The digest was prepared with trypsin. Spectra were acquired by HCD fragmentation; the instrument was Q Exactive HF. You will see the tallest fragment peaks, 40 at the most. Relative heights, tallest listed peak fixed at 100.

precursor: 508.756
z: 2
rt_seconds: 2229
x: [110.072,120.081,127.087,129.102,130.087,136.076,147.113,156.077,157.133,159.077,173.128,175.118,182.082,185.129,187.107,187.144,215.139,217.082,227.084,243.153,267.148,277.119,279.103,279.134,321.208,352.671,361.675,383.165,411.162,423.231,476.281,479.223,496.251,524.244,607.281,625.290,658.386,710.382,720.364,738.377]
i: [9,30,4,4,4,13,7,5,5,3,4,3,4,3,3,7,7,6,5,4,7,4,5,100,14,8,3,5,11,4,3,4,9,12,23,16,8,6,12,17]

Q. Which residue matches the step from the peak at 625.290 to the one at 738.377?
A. That is a gap of 113.087, so it matches leucine or isoleucine (L/I) (residue mass 113.084).

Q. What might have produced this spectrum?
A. GTDHITLPY, 99%

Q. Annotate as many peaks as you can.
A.
182.082: y(1)
279.134: y(2)
159.077: b(2)
411.162: b(4)
524.244: b(5)
625.290: b(6)
738.377: b(7)
607.281: b(6)-H2O
720.364: b(7)-H2O
383.165: a(4)
496.251: a(5)
710.382: a(7)
187.144: internal IT-CO
215.139: internal IT
217.082: internal TD
110.072: imm H
136.076: imm Y

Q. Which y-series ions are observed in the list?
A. y1 and y2.

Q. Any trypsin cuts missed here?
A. Missed cleavages: none.